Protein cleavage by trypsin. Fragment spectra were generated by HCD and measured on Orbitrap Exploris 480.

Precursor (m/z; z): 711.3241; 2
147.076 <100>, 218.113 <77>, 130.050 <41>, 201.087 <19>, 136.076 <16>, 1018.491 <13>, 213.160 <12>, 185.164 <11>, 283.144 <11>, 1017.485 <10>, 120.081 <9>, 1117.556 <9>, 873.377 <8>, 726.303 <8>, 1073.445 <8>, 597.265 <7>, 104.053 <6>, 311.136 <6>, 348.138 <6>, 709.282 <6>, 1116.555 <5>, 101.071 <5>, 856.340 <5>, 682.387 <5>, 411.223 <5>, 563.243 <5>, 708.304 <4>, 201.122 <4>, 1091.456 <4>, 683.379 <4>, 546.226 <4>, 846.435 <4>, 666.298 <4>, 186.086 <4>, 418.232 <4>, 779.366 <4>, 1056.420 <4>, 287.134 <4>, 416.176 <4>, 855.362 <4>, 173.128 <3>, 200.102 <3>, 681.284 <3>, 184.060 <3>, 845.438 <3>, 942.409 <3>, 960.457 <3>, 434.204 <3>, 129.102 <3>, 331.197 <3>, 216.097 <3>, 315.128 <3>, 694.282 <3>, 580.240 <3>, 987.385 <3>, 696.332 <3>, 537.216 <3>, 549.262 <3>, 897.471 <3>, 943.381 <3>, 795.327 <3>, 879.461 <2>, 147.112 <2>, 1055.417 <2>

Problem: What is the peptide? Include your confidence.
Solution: YFTNAEFMSIAQ
Estimated probability: 99%

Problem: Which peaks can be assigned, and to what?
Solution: y1 147.076, y2 218.113, y3 331.197, y4 418.232, y5 549.262, y6 696.332, b2 311.136, b5 597.265, b6 726.303, b7 873.377, b9 1091.456, y1-NH3 130.050, y2-H2O 200.102, y2-NH3 201.087, b5-NH3 580.240, b6-H2O 708.304, b6-NH3 709.282, b7-H2O 855.362, b7-NH3 856.340, b8-NH3 987.385, b9-H2O 1073.445, a2 283.144, SI-CO internal 173.128, NA internal 186.086, SI internal 201.122, TN internal 216.097, TNA internal 287.134, NAE internal 315.128, TNAE internal 416.176, FTNA internal 434.204, immonium Q 101.071, immonium M 104.053, immonium F 120.081, immonium Y 136.076
Probable second peptide in the scan: IVISQANSTVVGDYGTITYK, 3+, precursor 710.38. Ions: y1 147.112, b2 213.160, y3 411.223, y7 845.438, y9 1017.485, y10 1116.555